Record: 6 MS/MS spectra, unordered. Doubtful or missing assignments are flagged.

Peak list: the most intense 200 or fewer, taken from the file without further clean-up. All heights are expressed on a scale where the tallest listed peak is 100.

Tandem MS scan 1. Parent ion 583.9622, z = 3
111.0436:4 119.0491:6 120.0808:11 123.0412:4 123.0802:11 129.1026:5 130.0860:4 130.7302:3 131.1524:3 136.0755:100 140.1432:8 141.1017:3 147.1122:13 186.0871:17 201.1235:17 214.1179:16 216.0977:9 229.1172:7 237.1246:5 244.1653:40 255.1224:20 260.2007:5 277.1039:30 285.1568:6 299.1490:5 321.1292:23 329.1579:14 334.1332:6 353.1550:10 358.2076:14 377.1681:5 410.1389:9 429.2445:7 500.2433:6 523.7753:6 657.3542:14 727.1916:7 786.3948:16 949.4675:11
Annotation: 147.1122: y1 +K | 244.1653: y2 +P | 358.2076: y3 +N | 429.2445: y4 +A | 657.3542: y6 +DL | 786.3948: y7 +E | 949.4675: y8 +Y | 214.1179: b2 +VN | 285.1568: b3 +A | 500.2433: b5 +SQ | 129.1026: y1-H2O | 130.0860: y1-NH3 | 186.0871: internal NA | 201.1235: internal LS | 216.0977: internal SQ | 229.1172: internal DL | 136.0755: imm. Y
Matches:
  VNASQLSTYEDLANPK (99%)

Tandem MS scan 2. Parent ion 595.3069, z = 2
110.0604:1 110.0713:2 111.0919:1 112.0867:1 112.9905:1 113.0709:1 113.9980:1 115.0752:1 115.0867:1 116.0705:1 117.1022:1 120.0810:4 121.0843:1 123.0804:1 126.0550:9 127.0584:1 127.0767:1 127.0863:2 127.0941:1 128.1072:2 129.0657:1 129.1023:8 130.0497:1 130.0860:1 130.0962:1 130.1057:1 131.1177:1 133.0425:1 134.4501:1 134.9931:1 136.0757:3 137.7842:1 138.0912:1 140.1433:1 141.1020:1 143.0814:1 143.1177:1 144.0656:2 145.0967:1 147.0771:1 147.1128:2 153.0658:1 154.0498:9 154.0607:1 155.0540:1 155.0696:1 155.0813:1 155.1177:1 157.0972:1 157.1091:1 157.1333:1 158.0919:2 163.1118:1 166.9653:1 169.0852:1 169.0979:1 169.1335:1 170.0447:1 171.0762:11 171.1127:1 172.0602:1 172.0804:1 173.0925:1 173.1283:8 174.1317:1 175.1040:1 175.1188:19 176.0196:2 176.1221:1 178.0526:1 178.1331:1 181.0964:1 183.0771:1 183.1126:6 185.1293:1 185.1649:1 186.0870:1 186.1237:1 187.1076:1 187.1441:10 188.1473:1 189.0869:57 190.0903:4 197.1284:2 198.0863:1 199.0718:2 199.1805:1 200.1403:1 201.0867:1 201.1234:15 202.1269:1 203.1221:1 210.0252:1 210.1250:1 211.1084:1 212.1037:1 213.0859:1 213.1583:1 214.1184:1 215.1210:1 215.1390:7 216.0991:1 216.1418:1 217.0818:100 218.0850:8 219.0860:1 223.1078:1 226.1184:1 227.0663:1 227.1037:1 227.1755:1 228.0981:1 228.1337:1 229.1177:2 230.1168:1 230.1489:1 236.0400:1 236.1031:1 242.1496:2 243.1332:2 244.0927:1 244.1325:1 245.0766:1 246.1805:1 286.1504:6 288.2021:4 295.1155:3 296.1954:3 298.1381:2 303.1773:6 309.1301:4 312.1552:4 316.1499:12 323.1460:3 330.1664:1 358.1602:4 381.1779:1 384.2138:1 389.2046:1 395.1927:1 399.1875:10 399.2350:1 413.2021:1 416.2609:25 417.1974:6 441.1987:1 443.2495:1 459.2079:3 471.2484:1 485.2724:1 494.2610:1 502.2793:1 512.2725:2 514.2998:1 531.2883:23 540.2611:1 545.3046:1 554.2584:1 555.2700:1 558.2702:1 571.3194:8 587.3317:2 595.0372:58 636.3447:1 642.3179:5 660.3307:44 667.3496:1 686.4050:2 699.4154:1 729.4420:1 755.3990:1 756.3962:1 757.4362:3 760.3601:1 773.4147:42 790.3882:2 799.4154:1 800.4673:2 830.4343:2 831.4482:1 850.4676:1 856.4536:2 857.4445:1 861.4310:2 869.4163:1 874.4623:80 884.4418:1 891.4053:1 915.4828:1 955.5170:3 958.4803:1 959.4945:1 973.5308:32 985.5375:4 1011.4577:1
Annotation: 175.1188: y1 +R | 303.1773: y2 +Q | 416.2609: y3 +I | 531.2883: y4 +D | 660.3307: y5 +E | 773.4147: y6 +L | 874.4623: y7 +T | 973.5308: y8 +V | 217.0818: b2 +SE | 316.1499: b3 +V | 417.1974: b4 +T | 157.1091: y1-H2O | 158.0919: y1-NH3 | 286.1504: y2-NH3 | 399.2350: y3-NH3 | 642.3179: y5-H2O | 755.3990: y6-H2O | 856.4536: y7-H2O | 955.5170: y8-H2O | 199.0718: b2-H2O | 298.1381: b3-H2O | 399.1875: b4-H2O | 512.2725: b5-H2O | 869.4163: b8-H2O | 189.0869: a2 | 389.2046: a4 | 173.1283: internal VT-CO | 183.1126: internal VT-H2O | 187.1441: internal TL-CO | 197.1284: internal TL-H2O | 201.1234: internal VT | 211.1084: internal EV-H2O | 215.1390: internal TL | 227.0663: internal ED-H2O | 229.1177: internal EV | 242.1496: internal IQ | 243.1332: internal LE | 245.0766: internal ED | 312.1552: internal EVT-H2O | 330.1664: internal EVT | 358.1602: internal LED | 443.2495: internal EVTL | 459.2079: internal TLED | 471.2484: internal LEDI | 112.0867: imm. R-NH3 | 174.1317: internal VT-CO+i | 176.1221: y1+i | 188.1473: internal TL-CO+i | 190.0903: a2+i | 202.1269: internal VT+i | 216.1418: internal TL+i | 218.0850: b2+i | 219.0860: b2+2i
Matches:
  SEVTLEDIQR (99%)

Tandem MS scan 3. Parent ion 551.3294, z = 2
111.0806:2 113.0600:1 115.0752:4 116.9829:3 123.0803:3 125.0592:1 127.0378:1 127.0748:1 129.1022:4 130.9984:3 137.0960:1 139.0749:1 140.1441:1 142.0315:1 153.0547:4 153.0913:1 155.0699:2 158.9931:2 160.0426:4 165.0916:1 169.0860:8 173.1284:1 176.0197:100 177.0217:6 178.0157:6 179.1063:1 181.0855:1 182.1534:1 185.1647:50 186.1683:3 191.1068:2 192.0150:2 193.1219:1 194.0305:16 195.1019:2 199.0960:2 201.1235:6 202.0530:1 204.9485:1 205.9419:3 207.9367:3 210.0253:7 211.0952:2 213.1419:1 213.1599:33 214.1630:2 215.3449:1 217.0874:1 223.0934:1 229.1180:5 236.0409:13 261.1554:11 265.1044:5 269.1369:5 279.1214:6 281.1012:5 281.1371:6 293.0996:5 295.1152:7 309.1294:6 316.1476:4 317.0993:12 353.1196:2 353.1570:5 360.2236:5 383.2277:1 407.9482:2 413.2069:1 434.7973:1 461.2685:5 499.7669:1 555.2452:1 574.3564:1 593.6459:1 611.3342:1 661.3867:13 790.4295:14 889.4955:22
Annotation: 261.1554: y3 +GGK | 360.2236: y4 +V | 461.2685: y5 +T | 574.3564: y6 +I | 661.3867: y7 +S | 790.4295: y8 +E | 889.4955: y9 +V | 213.1599: b2 +VL | 129.1022: y1-H2O | 185.1647: a2 | 316.1476: internal VES | 186.1683: a2+i | 214.1630: b2+i
Matches:
  VLVESITVGGK (99%)

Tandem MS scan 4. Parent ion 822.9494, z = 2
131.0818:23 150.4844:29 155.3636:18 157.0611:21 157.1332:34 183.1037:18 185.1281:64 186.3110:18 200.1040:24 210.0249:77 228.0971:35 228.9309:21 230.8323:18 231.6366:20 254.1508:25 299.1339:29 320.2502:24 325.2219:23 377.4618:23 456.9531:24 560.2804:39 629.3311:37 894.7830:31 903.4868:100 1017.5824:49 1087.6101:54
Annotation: 903.4868: y8 | 1087.6101: y10 +AL | 185.1281: b2 +LA | 629.3311: b7 | 254.1508: b3-H2O | 157.1332: a2
Matches:
  LASSAQALSQAQTQLK (90%)

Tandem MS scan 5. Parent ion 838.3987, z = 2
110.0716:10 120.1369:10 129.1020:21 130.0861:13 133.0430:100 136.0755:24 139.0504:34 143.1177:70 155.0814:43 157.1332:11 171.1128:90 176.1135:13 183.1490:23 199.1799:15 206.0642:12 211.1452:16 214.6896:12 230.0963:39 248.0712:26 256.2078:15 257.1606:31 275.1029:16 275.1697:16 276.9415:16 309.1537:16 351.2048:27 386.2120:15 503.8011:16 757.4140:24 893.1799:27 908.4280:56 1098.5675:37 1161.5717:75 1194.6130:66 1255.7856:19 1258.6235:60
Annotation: 908.4280: y8 | 1161.5717: y11 +PGV | 1258.6235: y12 +P | 171.1128: b2 +GL | 143.1177: a2 | 351.2048: internal PPGV | 133.0430: imm. C(cam)
Matches:
  GLSC(cam)PPGVSPFTM(ox)GPR (90%)

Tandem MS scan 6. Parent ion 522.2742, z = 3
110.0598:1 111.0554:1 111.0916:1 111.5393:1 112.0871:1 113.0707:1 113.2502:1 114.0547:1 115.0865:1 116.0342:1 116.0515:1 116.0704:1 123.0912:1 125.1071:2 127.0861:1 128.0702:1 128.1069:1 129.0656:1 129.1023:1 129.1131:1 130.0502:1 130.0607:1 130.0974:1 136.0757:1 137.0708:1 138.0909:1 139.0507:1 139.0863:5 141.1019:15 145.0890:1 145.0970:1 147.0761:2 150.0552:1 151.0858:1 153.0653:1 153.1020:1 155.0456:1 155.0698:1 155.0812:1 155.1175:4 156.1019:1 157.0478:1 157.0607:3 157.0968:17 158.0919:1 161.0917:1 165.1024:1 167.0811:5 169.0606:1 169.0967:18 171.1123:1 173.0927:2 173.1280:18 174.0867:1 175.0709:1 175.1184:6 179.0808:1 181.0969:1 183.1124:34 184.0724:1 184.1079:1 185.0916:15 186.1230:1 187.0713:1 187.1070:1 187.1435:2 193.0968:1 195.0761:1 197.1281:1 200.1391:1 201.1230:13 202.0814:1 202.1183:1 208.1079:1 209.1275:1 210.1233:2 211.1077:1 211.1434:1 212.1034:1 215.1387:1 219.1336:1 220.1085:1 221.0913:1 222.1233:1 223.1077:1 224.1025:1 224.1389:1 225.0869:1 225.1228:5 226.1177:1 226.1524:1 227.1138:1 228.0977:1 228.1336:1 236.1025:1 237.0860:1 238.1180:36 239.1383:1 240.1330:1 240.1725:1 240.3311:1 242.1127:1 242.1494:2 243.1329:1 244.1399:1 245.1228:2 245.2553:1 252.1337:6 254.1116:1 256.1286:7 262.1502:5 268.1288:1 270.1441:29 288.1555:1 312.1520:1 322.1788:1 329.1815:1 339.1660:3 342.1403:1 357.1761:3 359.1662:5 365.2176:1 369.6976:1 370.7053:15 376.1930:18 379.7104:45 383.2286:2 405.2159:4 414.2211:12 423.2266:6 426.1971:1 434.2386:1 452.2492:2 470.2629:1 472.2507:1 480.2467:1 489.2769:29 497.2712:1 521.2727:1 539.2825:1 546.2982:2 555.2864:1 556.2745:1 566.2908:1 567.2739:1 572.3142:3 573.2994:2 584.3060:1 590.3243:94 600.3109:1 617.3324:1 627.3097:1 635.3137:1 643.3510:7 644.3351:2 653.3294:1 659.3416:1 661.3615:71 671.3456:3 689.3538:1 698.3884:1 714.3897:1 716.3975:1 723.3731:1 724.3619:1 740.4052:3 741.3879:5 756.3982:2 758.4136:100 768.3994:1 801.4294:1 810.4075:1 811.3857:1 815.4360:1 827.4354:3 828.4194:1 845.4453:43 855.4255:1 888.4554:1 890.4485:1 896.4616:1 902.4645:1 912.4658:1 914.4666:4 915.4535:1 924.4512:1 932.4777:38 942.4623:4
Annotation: none made
Matches: unidentified

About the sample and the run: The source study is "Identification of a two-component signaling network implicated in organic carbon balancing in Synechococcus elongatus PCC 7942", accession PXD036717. Sample: Synechococcus elongatus PCC 7942 = FACHB-805. The study looks for two-component signaling proteins in Synechococcus elongatus PCC 7942 that may sense sugar or energy status, using a strain engineered to export sucrose (CscB-SPS). Proximity labeling with APEX2 fused to RpaA, CikB, ManS or NblS mapped the protein interactors of each factor against the parent strain without the fusion. The runs here are combined search outputs for each bait-versus-control comparison. APEX2 proximity labeling with biotin phenol and H2O2, streptavidin enrichment, SDS-PAGE, in-gel trypsin digestion; nanoLC C18 with Easy-nLC 1000, Q Exactive, top-15 DDA with HCD. Protease used: trypsin. For these measurements the instrument was Q Exactive. Fragment peaks have been charge-reduced to 1+ wherever their charge could be determined.